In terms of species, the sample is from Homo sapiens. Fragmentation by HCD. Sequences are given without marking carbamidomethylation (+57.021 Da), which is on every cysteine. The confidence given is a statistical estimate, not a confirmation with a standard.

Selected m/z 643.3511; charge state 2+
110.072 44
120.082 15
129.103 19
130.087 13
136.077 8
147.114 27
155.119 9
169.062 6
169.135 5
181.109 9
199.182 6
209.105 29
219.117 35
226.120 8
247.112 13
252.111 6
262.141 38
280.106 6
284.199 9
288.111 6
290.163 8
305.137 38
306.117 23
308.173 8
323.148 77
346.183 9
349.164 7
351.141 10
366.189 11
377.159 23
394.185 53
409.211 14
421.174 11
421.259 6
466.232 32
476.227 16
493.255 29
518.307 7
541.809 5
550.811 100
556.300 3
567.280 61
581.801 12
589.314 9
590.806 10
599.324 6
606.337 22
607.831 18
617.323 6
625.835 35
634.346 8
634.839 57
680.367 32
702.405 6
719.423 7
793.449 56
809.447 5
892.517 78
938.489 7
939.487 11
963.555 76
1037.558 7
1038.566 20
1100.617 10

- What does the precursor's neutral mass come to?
  1284.688 Da, which is the difference m/z − 1.00728 multiplied by 2.

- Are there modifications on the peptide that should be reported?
  No modifications to list.

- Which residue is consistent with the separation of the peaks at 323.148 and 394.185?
  A difference of 71.037 is observed; it matches alanine (A), residue mass 71.037.

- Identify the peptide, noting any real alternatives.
  ANHAVLITGFDK
Certainty: 99%

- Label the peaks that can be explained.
  147.114 [y1], 262.141 [y2], 409.211 [y3], 466.232 [y4], 567.280 [y5], 680.367 [y6], 793.449 [y7], 892.517 [y8], 963.555 [y9], 1100.617 [y10], 550.811 [y10^2], 607.831 [y11^2], 323.148 [b3], 394.185 [b4], 493.255 [b5], 606.337 [b6], 719.423 [b7], 129.103 [y1-H2O], 130.087 [y1-NH3], 541.809 [y10-H2O^2], 599.324 [y11-NH3^2], 169.062 [b2-NH3], 305.137 [b3-H2O], 306.117 [b3-NH3], 377.159 [b4-NH3], 476.227 [b5-NH3], 589.314 [b6-NH3], 366.189 [a4], 634.346 [parent-H2O^2], 634.839 [parent-NH3^2], 181.109 [int. HA-CO], 209.105 [int. HA], 252.111 [int. NH], 284.199 [int. AVL], 308.173 [int. HAV], 421.174 [int. TGFD], 421.259 [int. HAVL], 110.072 [imm(H)], 120.082 [imm(F)]